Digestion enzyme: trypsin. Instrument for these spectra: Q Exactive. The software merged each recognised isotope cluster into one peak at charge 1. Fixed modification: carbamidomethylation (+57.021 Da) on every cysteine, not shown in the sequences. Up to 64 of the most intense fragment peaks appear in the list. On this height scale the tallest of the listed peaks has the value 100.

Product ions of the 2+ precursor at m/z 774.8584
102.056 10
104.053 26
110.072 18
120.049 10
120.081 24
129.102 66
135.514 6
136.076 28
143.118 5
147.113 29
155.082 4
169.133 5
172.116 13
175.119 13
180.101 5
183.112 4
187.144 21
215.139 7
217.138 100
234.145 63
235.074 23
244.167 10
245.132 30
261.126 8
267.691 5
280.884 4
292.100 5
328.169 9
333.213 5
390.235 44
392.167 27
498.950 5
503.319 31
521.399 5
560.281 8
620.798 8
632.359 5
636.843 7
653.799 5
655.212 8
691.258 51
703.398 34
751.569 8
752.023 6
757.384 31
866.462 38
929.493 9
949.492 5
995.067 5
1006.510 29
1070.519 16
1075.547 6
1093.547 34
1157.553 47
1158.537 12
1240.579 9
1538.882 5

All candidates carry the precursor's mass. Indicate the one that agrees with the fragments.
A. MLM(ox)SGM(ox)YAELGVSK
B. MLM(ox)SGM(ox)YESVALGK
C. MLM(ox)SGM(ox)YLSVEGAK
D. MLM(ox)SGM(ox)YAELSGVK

A, which is MLM(ox)SGM(ox)YAELGVSK. b and y ions that find a matching peak: 12 for A, 7 for B, 7 for C and 10 for D.

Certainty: 85%
Other possibilities: M(ox)LMSGM(ox)YAELGVSK (10%)
Interpreted peaks (best match): 102.056 [imm. E] | 104.053 [imm. M] | 129.102 [y1-H2O] | 136.076 [imm. Y] | 147.113 [y1] | 217.138 [a2] | 234.145 [y2] | 235.074 [int. M(ox)S] | 245.132 [b2] | 261.126 [int. LM(ox)] | 328.169 [b3-CH4SO] | 333.213 [y3] | 390.235 [y4] | 392.167 [b3] | 503.319 [y5] | 632.359 [y6] | 703.398 [y7] | 866.462 [y8] | 1070.519 [y10] | 1093.547 [y11-CH4SO] | 1157.553 [y11]